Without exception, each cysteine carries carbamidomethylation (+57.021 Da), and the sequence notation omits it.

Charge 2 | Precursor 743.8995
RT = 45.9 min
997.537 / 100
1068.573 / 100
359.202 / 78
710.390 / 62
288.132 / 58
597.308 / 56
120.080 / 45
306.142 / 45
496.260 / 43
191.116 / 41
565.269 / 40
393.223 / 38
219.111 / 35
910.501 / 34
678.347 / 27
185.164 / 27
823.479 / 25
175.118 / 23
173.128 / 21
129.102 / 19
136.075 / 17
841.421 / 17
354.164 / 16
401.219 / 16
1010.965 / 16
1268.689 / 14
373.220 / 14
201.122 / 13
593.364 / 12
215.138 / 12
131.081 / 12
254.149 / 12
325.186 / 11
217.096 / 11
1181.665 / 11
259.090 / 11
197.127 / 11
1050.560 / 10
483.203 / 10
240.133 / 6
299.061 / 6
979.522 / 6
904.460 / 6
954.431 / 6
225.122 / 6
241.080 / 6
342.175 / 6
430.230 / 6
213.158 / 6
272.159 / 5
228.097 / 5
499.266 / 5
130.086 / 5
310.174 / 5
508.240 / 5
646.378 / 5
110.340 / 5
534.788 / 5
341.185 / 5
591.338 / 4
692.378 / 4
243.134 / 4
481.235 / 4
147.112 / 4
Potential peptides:
1) AFSIASSLLTHPSR (prob. 99%)
Modifications: none
Chemical formula: C66H107N19O20
Calculated mass: 1485.7940 Da
Share of listed intensity explained: 70%
Bond coverage: 11 of 13
Matched peaks: immonium F at 120.08, int. SI-CO at 173.13, y1 at 175.12, a2 at 191.12, int. LT-H2O at 197.13, int. SI at 201.12, int. LT at 215.14, b2 at 219.11, int. SIA-H2O at 254.15, int. SIA at 272.16, b3-H2O at 288.13, b3 at 306.14, y3-NH3 at 342.18, y3 at 359.20, b4-H2O at 401.22, y4 at 496.26, y9 2+ at 499.27, y10 2+ at 534.79, y11 2+ at 591.34, y5 at 597.31, y6-H2O at 692.38, y6 at 710.39, y7 at 823.48, y8 at 910.50, y9-H2O at 979.52, y9 at 997.54, y10-H2O at 1050.56, y10 at 1068.57, y11 at 1181.67, y12 at 1268.69

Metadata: Sample origin: Homo sapiens. Proteolysis was carried out with trypsin. Fragmentation type: HCD.